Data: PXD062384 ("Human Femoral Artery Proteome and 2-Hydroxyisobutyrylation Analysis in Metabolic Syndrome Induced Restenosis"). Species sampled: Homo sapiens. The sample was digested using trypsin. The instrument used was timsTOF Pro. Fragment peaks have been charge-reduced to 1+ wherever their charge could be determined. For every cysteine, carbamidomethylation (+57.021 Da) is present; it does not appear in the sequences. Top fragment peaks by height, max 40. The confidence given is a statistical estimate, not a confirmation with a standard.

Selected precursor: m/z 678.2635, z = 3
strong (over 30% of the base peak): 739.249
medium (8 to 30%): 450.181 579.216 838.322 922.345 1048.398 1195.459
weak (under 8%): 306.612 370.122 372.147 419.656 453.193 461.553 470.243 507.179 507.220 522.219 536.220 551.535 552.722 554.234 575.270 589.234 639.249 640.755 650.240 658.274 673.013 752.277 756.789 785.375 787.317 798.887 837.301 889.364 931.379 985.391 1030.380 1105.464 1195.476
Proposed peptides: {"GNYWHETCFVCEN(deam)CR": "confident, 99%"}
Formula: C85H117N25O28S3 | Calculated monoisotopic mass: 2031.7662 Da | Error: +1.2 ppm | Matched intensity: 74% | Protein match: Four and a half LIM domains protein 5 (FHL5, Q5TD97) | Residues: 120-134 | Neutral mass: 2031.769 Da
Marked peaks:
mz,ion
370.122,y5++
419.656,y6++
450.181,y3
536.220,int FVCE
554.234,int WHET
579.216,y4
589.234,b9-H2O++
639.249,b10-NH3++
658.274,b5
739.249,y5
756.789,y11++
787.317,b6
838.322,y6
922.345,y13-H2O++
985.391,y7
1030.380,b8-H2O
1048.398,b8
1195.459,b9